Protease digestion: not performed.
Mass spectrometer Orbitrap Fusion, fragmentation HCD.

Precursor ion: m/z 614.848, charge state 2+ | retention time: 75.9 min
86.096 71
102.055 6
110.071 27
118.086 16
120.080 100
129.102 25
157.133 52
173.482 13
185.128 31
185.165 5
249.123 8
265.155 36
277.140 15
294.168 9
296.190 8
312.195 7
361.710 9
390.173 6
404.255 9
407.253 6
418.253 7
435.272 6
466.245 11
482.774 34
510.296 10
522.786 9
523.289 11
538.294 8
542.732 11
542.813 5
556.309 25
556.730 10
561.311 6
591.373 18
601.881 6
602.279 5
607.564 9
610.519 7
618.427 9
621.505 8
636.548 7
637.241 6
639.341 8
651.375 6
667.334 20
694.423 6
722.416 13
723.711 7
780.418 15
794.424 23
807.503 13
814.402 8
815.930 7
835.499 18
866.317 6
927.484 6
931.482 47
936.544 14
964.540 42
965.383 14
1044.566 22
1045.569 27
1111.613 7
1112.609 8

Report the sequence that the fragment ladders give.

The precursor m/z of 614.848 at charge 2+ translates to a neutral mass of 1227.681 Da.

y ladder, read from the C-terminal end, beginning with water plus a proton (19.018):
y1 118.086: +99.068 = V
y2 265.155: +147.069 = F
y ion 794.424: +529.269 = an unresolved gap
y ion 931.482: +137.058 = H
y ion 1044.566: +113.084 = L/I
Step from the final y ion to the whole peptide (MH+): 184.12 = a mass that would fit A + L/I

b-ion series, N-terminus onward, starting at 1.007 (a proton):
b2 185.128: +184.121 = a mass that would fit A + L/I
b4 435.272: +250.144 = a mass that would fit H + L/I
b5 591.373: +156.101 = R
b6 722.416: +131.043 = M
b7 835.499: +113.083 = L/I
b8 964.540: +129.041 = E
b9 1111.613: +147.073 = F
The last b ion falls 99.07 short of MH+ minus water, which corresponds to V

These steps get as far as [gap 184.121]LHRMLEFV, leaving the gaps open. L = Leu or Ile.

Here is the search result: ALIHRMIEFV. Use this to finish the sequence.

184.121 Da is AL, whose residues add up to 184.121.
Its calculated mass is 1227.680 Da, and the precursor gives 1227.681.

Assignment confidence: 99%
Fragment annotation: immonium L/I at 86.096, immonium E at 102.055, immonium H at 110.071, y1+ at 118.086, immonium F at 120.080, a2+ at 157.133, b2+ at 185.128, y2+ at 265.155, int HR at 294.168, b5++ at 296.190, b6++ at 361.710, int IHR at 407.253, b7++ at 418.253, b4+ at 435.272, y7++ at 466.245, b8++ at 482.774, y8++ at 522.786, y8++ M+1 at 523.289, int IHRM at 538.294, b9++ at 556.309, b5+ at 591.373, a6+ at 694.423, b6+ at 722.416, y6+ at 794.424, a7+ at 807.503, b7+ at 835.499, y7+ at 931.482, a8+ at 936.544, b8+ at 964.540, y8+ at 1044.566, y8+ M+1 at 1045.569, b9+ at 1111.613, b9+ M+1 at 1112.609